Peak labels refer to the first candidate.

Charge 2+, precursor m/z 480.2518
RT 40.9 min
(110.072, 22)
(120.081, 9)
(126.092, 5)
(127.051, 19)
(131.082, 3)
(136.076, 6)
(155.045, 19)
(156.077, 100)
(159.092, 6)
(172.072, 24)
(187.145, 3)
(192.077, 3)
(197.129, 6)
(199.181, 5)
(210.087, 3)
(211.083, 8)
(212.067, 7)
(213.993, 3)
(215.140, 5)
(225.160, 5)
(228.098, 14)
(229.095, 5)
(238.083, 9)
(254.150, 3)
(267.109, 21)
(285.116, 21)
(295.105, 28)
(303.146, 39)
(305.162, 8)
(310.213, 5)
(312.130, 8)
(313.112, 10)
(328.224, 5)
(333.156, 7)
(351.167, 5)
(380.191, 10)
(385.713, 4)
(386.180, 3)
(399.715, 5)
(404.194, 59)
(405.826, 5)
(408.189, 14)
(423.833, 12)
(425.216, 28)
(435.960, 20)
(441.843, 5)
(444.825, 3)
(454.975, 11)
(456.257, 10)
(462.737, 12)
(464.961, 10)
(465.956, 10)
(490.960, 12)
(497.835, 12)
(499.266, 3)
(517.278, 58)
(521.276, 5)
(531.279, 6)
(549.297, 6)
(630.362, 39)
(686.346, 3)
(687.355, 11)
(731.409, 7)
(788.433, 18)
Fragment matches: imm(H) at 110.07, imm(F) at 120.08, b2-NH3 at 155.05, y1 at 156.08, b2 at 172.07, int(TL-CO) at 187.15, int(TL-H2O) at 197.13, b3-H2O at 211.08, b3-NH3 at 212.07, int(TL) at 215.14, b3 at 229.10, y2 at 303.15, int(TLI-H2O) at 310.21, b4-H2O at 312.13, b4-NH3 at 313.11, int(TLI) at 328.22, y7-H2O++ at 385.71, y3-H2O at 386.18, y3 at 404.19, b5-H2O at 425.22, y4-H2O at 499.27, y4 at 517.28, y5 at 630.36, y6 at 731.41, y7 at 788.43
Putative peptide: GNGTLITFH - 99%
Molecular formula: C43H66N12O13; Calculated mass: 958.4872 Da; Intensity explained: 58%; Bonds covered: 7 of 8; From protein: Tetraspanin-2 (TSPAN2, O60636); Observed mass: 958.489 Da; Stretches of unproven order: G1-N2

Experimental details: The origin of the sample is Homo sapiens. Fragmentation type: HCD.